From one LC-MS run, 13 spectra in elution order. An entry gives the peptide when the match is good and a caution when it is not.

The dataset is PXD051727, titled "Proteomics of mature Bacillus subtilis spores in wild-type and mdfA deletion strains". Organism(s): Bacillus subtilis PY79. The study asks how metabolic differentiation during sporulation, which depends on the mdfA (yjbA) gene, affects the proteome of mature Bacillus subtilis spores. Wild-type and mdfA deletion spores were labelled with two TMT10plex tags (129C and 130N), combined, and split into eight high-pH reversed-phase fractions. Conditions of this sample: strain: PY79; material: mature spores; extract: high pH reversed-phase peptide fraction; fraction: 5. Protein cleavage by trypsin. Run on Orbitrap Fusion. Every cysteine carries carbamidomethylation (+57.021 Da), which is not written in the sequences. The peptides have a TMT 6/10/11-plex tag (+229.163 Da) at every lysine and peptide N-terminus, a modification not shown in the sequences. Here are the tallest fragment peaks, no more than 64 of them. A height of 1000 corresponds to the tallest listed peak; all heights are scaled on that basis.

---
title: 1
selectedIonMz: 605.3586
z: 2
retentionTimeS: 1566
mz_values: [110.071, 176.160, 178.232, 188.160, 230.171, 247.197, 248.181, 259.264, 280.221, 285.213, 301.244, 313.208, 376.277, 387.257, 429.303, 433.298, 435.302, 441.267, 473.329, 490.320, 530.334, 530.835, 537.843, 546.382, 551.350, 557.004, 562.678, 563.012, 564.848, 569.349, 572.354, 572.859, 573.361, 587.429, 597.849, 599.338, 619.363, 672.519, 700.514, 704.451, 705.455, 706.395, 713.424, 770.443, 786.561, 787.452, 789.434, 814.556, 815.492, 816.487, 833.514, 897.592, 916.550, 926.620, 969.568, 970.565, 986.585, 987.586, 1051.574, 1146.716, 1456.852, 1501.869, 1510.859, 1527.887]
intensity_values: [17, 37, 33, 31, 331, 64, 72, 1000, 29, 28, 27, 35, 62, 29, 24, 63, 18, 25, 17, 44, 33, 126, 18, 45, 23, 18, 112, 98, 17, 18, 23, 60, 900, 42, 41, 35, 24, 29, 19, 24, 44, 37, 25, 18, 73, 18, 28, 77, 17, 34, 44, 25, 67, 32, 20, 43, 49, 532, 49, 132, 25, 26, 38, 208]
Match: M[Oxidation]QGTLGK picked at isotope +1 0.70
Fragment annotation: 376.277 [y1]; 433.298 [y2]; 546.382 [y3]; 704.451 [y5]; 815.492 [y6-NH3]; 441.267 [b2-CH4SO]; 599.338 [b4-CH4SO]; 572.859 [precursor-CH4SO^2]; 230.171 [cleaved tag]; 573.361 [precursor-CH4SO^2 iso1]; 705.455 [y5 iso1]

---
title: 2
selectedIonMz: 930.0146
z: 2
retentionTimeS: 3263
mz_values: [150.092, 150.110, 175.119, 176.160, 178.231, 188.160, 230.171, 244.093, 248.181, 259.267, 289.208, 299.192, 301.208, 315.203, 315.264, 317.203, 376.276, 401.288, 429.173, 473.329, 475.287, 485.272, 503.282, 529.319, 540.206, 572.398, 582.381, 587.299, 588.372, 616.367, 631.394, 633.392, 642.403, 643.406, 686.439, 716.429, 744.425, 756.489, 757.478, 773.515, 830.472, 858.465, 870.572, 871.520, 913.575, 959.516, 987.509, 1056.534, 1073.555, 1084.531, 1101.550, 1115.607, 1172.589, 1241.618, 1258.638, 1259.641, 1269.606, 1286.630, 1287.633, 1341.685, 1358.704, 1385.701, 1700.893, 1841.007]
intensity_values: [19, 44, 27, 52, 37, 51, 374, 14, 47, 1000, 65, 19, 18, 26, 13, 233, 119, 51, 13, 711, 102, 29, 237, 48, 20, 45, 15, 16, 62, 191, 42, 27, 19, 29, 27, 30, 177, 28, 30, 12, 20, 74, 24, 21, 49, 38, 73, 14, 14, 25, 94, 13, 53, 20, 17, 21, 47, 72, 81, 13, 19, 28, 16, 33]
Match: SWLQNENANVPK picked at isotope +1 0.99
Bond coverage: 11 of 11; Protein's organism: Bacillus subtilis
Fragment annotation: 376.276 [y1]; 473.329 [y2]; 572.398 [y3]; 686.439 [y4]; 757.478 [y5]; 871.520 [y6]; 317.203 [b1]; 503.282 [b2]; 616.367 [b3]; 744.425 [b4]; 858.465 [b5]; 987.509 [b6]; 1101.550 [b7]; 1172.589 [b8]; 1286.630 [b9]; 1385.701 [b10]; 485.272 [b2-H2O]; 1084.531 [b7-NH3]; 1269.606 [b9-NH3]; 289.208 [a1]; 475.287 [a2]; 588.372 [a3]; 716.429 [a4]; 830.472 [a5]; 959.516 [a6]; 1073.555 [a7]; 1258.638 [a9]; 244.093 [int NE]; 429.173 [int NENA]; 230.171 [cleaved tag]; 1259.641 [a9 iso1]; 1287.633 [b9 iso1]

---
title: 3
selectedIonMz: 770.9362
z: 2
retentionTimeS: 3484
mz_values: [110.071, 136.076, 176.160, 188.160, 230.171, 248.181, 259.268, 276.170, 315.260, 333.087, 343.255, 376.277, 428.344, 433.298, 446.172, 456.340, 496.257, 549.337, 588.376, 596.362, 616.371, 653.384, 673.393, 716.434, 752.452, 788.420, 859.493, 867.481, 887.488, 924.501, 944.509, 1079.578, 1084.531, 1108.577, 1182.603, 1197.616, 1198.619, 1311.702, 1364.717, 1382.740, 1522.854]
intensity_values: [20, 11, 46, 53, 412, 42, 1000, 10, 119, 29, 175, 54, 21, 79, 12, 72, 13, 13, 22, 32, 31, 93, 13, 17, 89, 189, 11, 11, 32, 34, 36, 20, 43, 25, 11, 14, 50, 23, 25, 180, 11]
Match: LLCGDVGYGK picked at isotope +1 0.99
Bond coverage: 9 of 9; Protein's organism: Bacillus subtilis
Fragment annotation: 376.277 [y1]; 433.298 [y2]; 596.362 [y3]; 653.384 [y4]; 752.452 [y5]; 867.481 [y6]; 924.501 [y7]; 1084.531 [y8]; 1197.616 [y9]; 343.255 [b1]; 456.340 [b2]; 616.371 [b3]; 673.393 [b4]; 788.420 [b5]; 887.488 [b6]; 944.509 [b7]; 315.260 [a1]; 428.344 [a2]; 588.376 [a3]; 859.493 [a6]; 333.087 [int CGD]; 446.172 [int LCGD]; 136.076 [immonium Y]; 230.171 [cleaved tag]; 1198.619 [y9 iso1]

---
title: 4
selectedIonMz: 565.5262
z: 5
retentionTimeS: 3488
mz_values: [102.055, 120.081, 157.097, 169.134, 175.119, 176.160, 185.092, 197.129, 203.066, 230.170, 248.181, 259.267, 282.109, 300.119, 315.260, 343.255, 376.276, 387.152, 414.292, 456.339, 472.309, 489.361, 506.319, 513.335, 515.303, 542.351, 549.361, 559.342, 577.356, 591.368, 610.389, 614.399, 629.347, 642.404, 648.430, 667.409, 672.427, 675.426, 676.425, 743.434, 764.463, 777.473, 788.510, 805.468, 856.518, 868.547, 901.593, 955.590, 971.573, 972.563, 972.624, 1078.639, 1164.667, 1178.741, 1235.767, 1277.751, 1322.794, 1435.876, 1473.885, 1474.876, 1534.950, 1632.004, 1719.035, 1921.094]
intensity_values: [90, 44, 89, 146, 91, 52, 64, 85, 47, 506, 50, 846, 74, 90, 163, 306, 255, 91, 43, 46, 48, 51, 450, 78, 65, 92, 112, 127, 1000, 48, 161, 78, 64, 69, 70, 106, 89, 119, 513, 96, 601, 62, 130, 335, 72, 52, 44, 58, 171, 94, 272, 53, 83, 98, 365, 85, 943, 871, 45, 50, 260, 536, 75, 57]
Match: IYAVEPSDSPVLSGGKPGPHK picked at isotope +1 0.99
Bond coverage: 18 of 20; Protein's organism: Bacillus subtilis
Fragment annotation: 376.276 [y1]; 513.335 [y2]; 610.389 [y3]; 667.409 [y4]; 764.463 [y5]; 1178.741 [y7]; 1235.767 [y8]; 1322.794 [y9]; 1435.876 [y10]; 1534.950 [y11]; 1632.004 [y12]; 1719.035 [y13]; 1921.094 [y15]; 343.255 [b1]; 506.319 [b2]; 577.356 [b3]; 676.425 [b4]; 805.468 [b5]; 559.342 [b3-H2O]; 315.260 [a1]; 549.361 [a3]; 648.430 [a4]; 777.473 [a5]; 157.097 [int PS-CO]; 169.134 [int PV-CO]; 185.092 [int PS]; 197.129 [int PV]; 203.066 [int SD]; 282.109 [int PSD-H2O]; 300.119 [int PSD]; 387.152 [int PSDS]; 472.309 [int GGK]; 102.055 [immonium E]; 230.170 [cleaved tag]

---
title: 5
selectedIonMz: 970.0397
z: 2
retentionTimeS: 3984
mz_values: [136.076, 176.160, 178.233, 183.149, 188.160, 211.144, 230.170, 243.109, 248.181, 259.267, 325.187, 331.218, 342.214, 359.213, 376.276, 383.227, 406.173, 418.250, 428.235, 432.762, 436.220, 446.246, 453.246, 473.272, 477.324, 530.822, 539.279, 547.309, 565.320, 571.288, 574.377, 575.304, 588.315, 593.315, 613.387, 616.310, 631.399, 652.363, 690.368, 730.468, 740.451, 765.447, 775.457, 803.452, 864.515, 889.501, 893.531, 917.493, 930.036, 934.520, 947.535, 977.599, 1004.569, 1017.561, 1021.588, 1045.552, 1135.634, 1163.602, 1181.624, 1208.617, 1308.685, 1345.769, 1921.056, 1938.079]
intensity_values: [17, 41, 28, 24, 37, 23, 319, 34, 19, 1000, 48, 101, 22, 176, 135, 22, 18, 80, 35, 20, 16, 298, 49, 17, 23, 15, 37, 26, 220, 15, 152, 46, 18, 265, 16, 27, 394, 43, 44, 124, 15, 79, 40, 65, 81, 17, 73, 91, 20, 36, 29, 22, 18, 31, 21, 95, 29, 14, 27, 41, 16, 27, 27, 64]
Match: ESFPLNQYVGPTK picked at isotope +1 0.99
Bond coverage: 12 of 12; Protein's organism: Bacillus subtilis
Fragment annotation: 376.276 [y1]; 477.324 [y2]; 574.377 [y3]; 631.399 [y4]; 730.468 [y5]; 893.531 [y6]; 1021.588 [y7]; 1135.634 [y8]; 1345.769 [y10]; 359.213 [b1]; 446.246 [b2]; 593.315 [b3]; 690.368 [b4]; 803.452 [b5]; 917.493 [b6]; 1045.552 [b7]; 1208.617 [b8]; 613.387 [y4-H2O]; 1004.569 [y7-NH3]; 428.235 [b2-H2O]; 575.304 [b3-H2O]; 331.218 [a1]; 418.250 [a2]; 565.320 [a3]; 775.457 [a5]; 889.501 [a6]; 1017.561 [a7]; 1938.079 [precursor]; 183.149 [int PL-CO]; 211.144 [int PL]; 243.109 [int NQ]; 325.187 [int PLN]; 406.173 [int NQY]; 453.246 [int PLNQ]; 616.310 [int PLNQY]; 136.076 [immonium Y]; 230.170 [cleaved tag]

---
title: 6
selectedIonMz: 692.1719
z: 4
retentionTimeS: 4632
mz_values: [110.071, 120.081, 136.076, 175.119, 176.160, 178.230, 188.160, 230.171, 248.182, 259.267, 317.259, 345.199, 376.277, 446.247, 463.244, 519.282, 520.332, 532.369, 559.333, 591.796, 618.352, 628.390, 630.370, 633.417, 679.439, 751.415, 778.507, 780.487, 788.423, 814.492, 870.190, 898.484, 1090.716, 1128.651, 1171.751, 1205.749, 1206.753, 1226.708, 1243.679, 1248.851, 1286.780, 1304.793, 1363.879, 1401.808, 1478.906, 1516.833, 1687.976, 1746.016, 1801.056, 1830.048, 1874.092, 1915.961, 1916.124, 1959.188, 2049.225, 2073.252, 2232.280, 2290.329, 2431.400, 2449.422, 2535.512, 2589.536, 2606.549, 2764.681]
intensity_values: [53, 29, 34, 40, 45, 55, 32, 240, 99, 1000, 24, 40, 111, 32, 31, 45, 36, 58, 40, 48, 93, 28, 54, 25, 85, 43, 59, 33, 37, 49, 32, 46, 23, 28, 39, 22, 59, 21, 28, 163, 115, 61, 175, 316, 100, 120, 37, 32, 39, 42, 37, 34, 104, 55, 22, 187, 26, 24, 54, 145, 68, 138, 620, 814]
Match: DTLAAIKDN[Deamidated]DKIVFGVK picked at isotope +1 0.90
Bond coverage: 15 of 16; Protein's organism: Bacillus subtilis
Fragment annotation: 376.277 [y1]; 532.369 [y3]; 679.439 [y4]; 778.507 [y5]; 1248.851 [y7]; 1363.879 [y8]; 1478.906 [y9]; 345.199 [b1]; 446.247 [b2]; 559.333 [b3]; 630.370 [b4]; 814.492 [b6]; 1171.751 [b7]; 1286.780 [b8]; 1401.808 [b9]; 1516.833 [b10]; 1874.092 [b11]; 2290.329 [b15]; 2764.681 [precursor]; 120.081 [immonium F]; 230.171 [cleaved tag]

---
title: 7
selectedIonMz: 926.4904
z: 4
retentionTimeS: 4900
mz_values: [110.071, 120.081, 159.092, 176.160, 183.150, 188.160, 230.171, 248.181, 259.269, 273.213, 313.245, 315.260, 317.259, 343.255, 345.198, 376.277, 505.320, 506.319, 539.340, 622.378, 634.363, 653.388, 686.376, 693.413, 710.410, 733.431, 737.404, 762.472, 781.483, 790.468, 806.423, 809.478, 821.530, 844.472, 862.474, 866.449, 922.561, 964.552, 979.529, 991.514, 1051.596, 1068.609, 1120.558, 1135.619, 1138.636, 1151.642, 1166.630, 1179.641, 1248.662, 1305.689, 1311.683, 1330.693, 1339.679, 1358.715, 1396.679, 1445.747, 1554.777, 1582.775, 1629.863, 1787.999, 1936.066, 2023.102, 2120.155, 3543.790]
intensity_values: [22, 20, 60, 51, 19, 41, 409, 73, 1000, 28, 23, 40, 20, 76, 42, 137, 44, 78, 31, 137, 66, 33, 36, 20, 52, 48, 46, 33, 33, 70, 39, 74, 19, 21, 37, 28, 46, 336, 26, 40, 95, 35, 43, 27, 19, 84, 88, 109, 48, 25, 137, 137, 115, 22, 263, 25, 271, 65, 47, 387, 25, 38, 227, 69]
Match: DKFDSQCGWPSFTKPIEEEVEEK picked at isotope +1 0.99
Bond coverage: 16 of 22; Protein's organism: Bacillus subtilis
Fragment annotation: 376.277 [y1]; 505.320 [y2]; 634.363 [y3]; 733.431 [y4]; 862.474 [y5]; 991.514 [y6]; 1120.558 [y7]; 1330.693 [y9]; 844.472 [y10^2]; 1936.066 [y12]; 2023.102 [y13]; 2120.155 [y14]; 345.198 [b1]; 964.552 [b4]; 1179.641 [b6]; 1339.679 [b7]; 1582.775 [b9]; 821.530 [a3]; 1151.642 [a6]; 1311.683 [a7]; 1554.777 [a9]; 693.413 [int SFTK]; 790.468 [int PSFTK]; 120.081 [immonium F]; 159.092 [immonium W]; 230.171 [cleaved tag]; 506.319 [y2 iso1]

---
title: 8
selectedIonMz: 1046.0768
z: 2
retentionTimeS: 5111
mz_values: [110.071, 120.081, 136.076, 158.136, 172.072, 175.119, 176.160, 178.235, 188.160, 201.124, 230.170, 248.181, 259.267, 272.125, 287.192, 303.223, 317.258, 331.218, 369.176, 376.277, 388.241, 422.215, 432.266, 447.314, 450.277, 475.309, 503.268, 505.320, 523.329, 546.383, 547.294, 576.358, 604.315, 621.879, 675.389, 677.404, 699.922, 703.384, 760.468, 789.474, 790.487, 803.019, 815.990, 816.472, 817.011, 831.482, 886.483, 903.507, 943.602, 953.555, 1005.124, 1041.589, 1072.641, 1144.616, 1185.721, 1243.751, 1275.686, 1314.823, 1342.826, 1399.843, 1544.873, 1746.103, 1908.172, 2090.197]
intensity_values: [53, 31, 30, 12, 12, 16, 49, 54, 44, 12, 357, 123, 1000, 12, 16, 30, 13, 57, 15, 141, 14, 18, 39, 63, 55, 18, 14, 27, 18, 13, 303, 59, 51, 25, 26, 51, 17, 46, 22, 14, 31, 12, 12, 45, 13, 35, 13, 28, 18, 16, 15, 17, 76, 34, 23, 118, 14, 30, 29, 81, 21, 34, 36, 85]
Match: TTN[Deamidated]GVLSFSYLTAEK picked at isotope +1 0.90
Bond coverage: 13 of 14; Protein's organism: Bacillus subtilis
Fragment annotation: 376.277 [y1]; 505.320 [y2]; 576.358 [y3]; 677.404 [y4]; 790.487 [y5]; 953.555 [y6]; 331.218 [b1]; 432.266 [b2]; 547.294 [b3]; 604.315 [b4]; 703.384 [b5]; 816.472 [b6]; 903.507 [b7]; 303.223 [a1]; 675.389 [a5]; 272.125 [int N[Deamidated]GV]; 120.081 [immonium F]; 136.076 [immonium Y]; 230.170 [cleaved tag]

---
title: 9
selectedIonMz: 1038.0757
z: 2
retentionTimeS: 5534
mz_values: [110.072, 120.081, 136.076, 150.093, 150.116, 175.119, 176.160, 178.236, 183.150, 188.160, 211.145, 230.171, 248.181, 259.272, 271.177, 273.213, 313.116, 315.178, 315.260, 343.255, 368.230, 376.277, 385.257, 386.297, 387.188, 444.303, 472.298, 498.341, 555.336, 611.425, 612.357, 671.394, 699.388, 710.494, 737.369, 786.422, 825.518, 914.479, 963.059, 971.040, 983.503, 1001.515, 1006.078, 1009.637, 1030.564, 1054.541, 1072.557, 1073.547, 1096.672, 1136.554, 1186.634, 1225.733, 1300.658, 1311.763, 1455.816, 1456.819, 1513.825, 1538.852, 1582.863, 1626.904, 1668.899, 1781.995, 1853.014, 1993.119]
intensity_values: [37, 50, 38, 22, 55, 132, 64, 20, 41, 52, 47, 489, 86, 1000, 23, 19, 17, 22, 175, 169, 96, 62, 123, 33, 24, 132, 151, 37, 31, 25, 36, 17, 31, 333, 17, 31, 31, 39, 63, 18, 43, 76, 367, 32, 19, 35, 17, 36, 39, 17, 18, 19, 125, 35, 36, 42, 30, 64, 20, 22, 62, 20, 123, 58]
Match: LEM[Oxidation]GSSQSALDVLLPLR picked at isotope +1 0.99
Bond coverage: 13 of 16; Protein's organism: Bacillus subtilis
Fragment annotation: 175.119 [y1]; 385.257 [y3]; 498.341 [y4]; 611.425 [y5]; 710.494 [y6]; 825.518 [y7]; 1009.637 [y9]; 1096.672 [y10]; 1311.763 [y12]; 1455.816 [y14]; 343.255 [b1]; 472.298 [b2]; 1136.554 [b9]; 271.177 [y2-NH3]; 368.230 [y3-NH3]; 1538.852 [y15-CH4SO]; 555.336 [b3-CH4SO]; 612.357 [b4-CH4SO]; 699.388 [b5-CH4SO]; 786.422 [b6-CH4SO]; 914.479 [b7-CH4SO]; 1001.515 [b8-CH4SO]; 1072.557 [b9-CH4SO]; 1300.658 [b11-CH4SO]; 315.260 [a1]; 444.303 [a2]; 387.188 [int SALD]; 230.171 [cleaved tag]; 1456.819 [y14 iso1]

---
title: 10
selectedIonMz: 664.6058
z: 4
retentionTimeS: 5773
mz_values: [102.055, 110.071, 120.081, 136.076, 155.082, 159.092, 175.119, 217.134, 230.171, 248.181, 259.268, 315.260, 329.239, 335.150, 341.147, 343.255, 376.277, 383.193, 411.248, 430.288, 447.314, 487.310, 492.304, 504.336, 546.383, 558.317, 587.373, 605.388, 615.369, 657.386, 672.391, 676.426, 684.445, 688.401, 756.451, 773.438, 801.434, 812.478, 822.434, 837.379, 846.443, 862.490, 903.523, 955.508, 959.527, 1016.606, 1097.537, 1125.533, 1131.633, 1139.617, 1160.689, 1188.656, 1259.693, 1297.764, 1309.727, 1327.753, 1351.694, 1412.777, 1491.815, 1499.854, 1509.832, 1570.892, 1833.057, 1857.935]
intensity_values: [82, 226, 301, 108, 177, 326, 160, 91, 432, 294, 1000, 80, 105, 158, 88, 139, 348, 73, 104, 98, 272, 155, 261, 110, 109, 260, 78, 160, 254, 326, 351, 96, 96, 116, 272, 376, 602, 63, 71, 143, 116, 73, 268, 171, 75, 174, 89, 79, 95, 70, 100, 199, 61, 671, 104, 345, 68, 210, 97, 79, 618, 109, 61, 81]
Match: LSGQGEPGIN[Deamidated]GGPAGDLFVVFHVR picked at isotope +2 0.85
Bond coverage: 17 of 23; Protein's organism: Bacillus subtilis
Fragment annotation: 175.119 [y1]; 411.248 [y3]; 558.317 [y4]; 657.386 [y5]; 756.451 [y6]; 903.523 [y7]; 1016.606 [y8]; 1131.633 [y9]; 1188.656 [y10]; 1259.693 [y11]; 343.255 [b1]; 430.288 [b2]; 487.310 [b3]; 615.369 [b4]; 672.391 [b5]; 801.434 [b6]; 955.508 [b8]; 315.260 [a1]; 587.373 [a4]; 773.438 [a6]; 341.147 [int GEPG]; 383.193 [int PGIN[Deamidated]]; 102.055 [immonium E]; 110.071 [immonium H]; 120.081 [immonium F]; 230.171 [cleaved tag]

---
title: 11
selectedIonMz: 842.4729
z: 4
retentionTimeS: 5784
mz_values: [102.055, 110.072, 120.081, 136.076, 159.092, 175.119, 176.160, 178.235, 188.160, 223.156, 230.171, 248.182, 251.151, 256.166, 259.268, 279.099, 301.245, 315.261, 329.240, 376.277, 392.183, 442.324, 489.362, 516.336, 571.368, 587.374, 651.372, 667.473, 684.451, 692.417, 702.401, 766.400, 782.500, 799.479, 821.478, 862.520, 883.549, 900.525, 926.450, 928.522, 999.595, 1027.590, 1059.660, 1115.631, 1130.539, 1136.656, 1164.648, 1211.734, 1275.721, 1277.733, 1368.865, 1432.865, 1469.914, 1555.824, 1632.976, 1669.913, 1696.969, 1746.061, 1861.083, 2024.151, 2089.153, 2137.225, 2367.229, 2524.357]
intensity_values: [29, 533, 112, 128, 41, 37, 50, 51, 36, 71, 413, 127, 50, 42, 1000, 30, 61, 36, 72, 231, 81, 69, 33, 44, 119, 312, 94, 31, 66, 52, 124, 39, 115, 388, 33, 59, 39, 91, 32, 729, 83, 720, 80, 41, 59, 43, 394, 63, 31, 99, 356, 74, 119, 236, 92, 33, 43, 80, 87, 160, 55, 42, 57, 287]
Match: VLELDEVHIYDLYTPLVKDAGM[Oxidation]K picked at isotope +2 0.99
Bond coverage: 15 of 22; Protein's organism: Bacillus subtilis
Fragment annotation: 376.277 [y1]; 651.372 [y4]; 766.400 [y5]; 1432.865 [y9]; 1696.969 [y11]; 329.240 [b1]; 442.324 [b2]; 571.368 [b3]; 684.451 [b4]; 799.479 [b5]; 928.522 [b6]; 1027.590 [b7]; 1164.648 [b8]; 1277.733 [b9]; 1555.824 [b11]; 516.336 [y3-CH4SO]; 587.374 [y4-CH4SO]; 702.401 [y5-CH4SO]; 1059.660 [y6-CH4SO]; 1368.865 [y9-CH4SO]; 1469.914 [y10-CH4SO]; 1632.976 [y11-CH4SO]; 1746.061 [y12-CH4SO]; 1861.083 [y13-CH4SO]; 2024.151 [y14-CH4SO]; 2137.225 [y15-CH4SO]; 301.245 [a1]; 900.525 [a6]; 999.595 [a7]; 1136.656 [a8]; 223.156 [int HI-CO]; 251.151 [int HI]; 279.099 [int YD]; 392.183 [int IYD]; 667.473 [int PLVK]; 782.500 [int PLVKD]; 102.055 [immonium E]; 110.072 [immonium H]; 136.076 [immonium Y]; 230.171 [cleaved tag]

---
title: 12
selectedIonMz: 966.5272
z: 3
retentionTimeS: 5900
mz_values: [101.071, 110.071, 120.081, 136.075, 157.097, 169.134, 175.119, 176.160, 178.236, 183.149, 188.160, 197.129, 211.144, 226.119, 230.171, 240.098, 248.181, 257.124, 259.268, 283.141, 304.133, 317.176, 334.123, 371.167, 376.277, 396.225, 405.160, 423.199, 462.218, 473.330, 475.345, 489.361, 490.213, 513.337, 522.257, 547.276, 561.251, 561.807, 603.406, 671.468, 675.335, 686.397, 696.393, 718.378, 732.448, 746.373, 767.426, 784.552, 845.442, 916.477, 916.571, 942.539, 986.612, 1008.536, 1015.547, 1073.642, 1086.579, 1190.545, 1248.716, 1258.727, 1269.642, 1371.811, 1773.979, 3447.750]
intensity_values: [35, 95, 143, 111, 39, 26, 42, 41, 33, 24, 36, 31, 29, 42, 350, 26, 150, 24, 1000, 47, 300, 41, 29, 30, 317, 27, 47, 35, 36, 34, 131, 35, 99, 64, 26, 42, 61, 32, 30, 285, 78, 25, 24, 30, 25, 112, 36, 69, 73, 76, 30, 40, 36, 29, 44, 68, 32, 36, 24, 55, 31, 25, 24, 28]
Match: LLN[Deamidated]DHLGEM[Oxidation]LPIVYTPTVGTAIQR 0.55
Fragment annotation: 175.119 [y1]; 942.539 [y9]; 686.397 [b4]; 561.807 [b8^2]; 1269.642 [b9]; 101.071 [immonium Q]; 110.071 [immonium H]; 136.075 [immonium Y]; 230.171 [cleaved tag]

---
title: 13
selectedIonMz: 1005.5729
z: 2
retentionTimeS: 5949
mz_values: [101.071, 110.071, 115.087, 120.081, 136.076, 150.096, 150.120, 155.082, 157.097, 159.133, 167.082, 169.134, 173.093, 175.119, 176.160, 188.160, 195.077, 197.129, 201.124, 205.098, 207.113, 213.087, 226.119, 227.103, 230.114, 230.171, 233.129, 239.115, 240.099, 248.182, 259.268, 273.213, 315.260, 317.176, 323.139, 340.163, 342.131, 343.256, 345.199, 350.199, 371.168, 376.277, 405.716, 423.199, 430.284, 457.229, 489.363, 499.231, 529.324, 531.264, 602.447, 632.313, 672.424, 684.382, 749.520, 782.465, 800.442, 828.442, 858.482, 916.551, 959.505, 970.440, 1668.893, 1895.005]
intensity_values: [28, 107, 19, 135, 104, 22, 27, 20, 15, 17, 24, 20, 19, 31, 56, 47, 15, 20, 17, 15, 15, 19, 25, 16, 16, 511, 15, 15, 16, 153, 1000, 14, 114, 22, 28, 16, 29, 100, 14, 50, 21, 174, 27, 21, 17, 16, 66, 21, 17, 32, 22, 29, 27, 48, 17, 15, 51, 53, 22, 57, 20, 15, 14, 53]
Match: LPEDFQTAEFLLK picked at isotope +1 0.90
Bond coverage: 7 of 12; Protein's organism: Bacillus subtilis
Fragment annotation: 376.277 [y1]; 489.363 [y2]; 602.447 [y3]; 749.520 [y4]; 343.256 [b1]; 684.382 [b4]; 959.505 [b6]; 315.260 [a1]; 101.071 [immonium Q]; 120.081 [immonium F]; 230.171 [cleaved tag]